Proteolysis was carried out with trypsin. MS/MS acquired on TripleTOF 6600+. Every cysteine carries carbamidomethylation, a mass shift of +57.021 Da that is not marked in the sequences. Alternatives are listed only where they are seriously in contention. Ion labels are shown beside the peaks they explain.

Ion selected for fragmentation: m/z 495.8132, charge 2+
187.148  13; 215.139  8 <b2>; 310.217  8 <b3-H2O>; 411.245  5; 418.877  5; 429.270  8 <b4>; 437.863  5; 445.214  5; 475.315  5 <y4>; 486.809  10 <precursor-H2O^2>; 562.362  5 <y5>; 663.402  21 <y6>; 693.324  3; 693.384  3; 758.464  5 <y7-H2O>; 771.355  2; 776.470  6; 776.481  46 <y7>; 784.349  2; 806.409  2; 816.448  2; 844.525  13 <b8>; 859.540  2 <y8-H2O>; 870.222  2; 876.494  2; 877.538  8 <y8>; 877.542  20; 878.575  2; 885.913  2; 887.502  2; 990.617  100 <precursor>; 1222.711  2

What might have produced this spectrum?
ITLTSTKVK
Confidence: 99%